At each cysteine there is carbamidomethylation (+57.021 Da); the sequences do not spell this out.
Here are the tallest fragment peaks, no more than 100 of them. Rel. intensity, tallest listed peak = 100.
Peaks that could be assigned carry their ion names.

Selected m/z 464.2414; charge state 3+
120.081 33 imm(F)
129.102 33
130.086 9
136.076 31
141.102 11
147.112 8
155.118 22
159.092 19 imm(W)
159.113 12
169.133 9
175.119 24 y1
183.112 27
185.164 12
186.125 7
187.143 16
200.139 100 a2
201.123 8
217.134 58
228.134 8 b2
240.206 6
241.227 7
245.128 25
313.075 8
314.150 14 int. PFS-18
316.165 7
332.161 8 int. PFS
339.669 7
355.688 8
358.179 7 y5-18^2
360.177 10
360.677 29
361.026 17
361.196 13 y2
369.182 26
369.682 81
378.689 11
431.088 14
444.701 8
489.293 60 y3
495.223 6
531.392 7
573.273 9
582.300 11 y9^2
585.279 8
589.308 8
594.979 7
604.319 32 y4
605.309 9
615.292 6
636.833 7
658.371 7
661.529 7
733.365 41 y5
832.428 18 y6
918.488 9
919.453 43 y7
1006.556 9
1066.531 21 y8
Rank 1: NLPFSVEN(+0.98)KWR [0.99]
PTMs: deamidation on N8 | Calculated monoisotopic mass: 1389.7041 Da | Precursor error: -1.2 ppm | Bonds covered: 9 of 10 | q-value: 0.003 | Protein: Cytochrome c oxidase subunit 7C, mitochondrial (Cox7c, P17665) | Protein positions: 26-36 | Protein's organism: Mus musculus | Precursor neutral mass: 1389.702 Da

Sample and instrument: The sample originates from Mus musculus. Recorded for this sample: strain: CD-1 IGS. For digestion, trypsin was used. The mass spectrometer used for acquisition was Orbitrap Fusion.